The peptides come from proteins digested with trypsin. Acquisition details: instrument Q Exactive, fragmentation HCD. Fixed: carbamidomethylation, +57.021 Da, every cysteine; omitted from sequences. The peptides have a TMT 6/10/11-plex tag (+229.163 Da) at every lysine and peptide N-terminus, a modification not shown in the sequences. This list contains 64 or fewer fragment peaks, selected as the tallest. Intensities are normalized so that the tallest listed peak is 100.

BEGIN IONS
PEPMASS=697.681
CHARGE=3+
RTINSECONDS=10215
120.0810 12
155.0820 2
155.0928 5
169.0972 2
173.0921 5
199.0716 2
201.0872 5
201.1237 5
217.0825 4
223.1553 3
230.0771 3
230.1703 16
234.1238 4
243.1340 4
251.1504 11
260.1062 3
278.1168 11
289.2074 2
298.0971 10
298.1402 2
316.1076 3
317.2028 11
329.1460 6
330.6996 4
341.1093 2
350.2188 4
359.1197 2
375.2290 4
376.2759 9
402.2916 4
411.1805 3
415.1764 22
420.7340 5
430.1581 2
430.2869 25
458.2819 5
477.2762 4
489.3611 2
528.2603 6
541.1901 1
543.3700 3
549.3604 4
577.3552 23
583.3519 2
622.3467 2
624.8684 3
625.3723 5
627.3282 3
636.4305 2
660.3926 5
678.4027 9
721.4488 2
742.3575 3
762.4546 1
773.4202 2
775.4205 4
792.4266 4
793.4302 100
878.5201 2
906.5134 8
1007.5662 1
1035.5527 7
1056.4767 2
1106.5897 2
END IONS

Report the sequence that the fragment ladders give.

Precursor m/z 697.681, charge 3+, neutral mass 2090.021 Da.

y series | from C-terminus | start H2O + H+ (19.018):
y2 278.1168: +259.0990 = a gap consistent with C(+57.02) + V, or M + Q
y3 415.1764: +137.0596 = H
y4 528.2603: +113.0839 = L/I
y5 627.3282: +99.0679 = V
y6 742.3575: +115.0293 = D
y 1056.4767: +314.1192 = a gap consistent with Q + W
Interval from the last y ion to the full peptide (MH+): 1034.55 = an unresolved gap

With a proton (1.007) as the starting point, the b ladder from the N-terminus reads:
b1 317.2028: +316.1955 = S with the terminal +229.16
b2 430.2869: +113.0841 = L/I
b3 577.3552: +147.0683 = F
b4 678.4027: +101.0475 = T
b5 793.4302: +115.0275 = D
b6 906.5134: +113.0832 = L/I
b7 1035.5527: +129.0393 = E
b8 1106.5897: +71.0370 = A

b 1106.5897 plus y 742.3575 differs from the neutral mass plus two protons by 243.09 = a gap consistent with D + Q, or E + N, or G + W

So far the sequence reads SLFTDLEA[gap 243.09]DVLH[gap 259.0990], with masses in place of the unread parts. Read L as L or I.

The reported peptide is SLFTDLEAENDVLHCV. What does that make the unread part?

EN accounts for the 243.09 gap (calc. 243.086).
C[+57.0215]V accounts for the 259.0990 gap (calc. 259.099).
Calculated mass 2090.019 Da; observed 2090.021 Da.

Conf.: 99%
Fragment assignments: imm. F at 120.08, int EA-CO at 173.09, int TD-H2O at 199.07, int EA at 201.09, int TD at 217.08, int LH-CO at 223.16, int ND at 230.08, whole tag at 230.17, int LE at 243.13, int LH at 251.15, y2-H2O at 260.11, y2 at 278.12, a1 at 289.21, int HC at 298.10, b1 at 317.20, int NDV at 329.15, int END-H2O at 341.11, int VLH at 350.22, int END at 359.12, a2 at 402.29, int LHC at 411.18, y3 at 415.18, int AEND at 430.16, b2 at 430.29, y4 at 528.26, a3 at 549.36, b3 at 577.36, y5 at 627.33, b4-H2O at 660.39, b4 at 678.40, y6 at 742.36, b5-H2O at 775.42, b5 at 793.43, a6 at 878.52, b6 at 906.51, a7 at 1007.57, b7 at 1035.55, y9 at 1056.48, b8 at 1106.59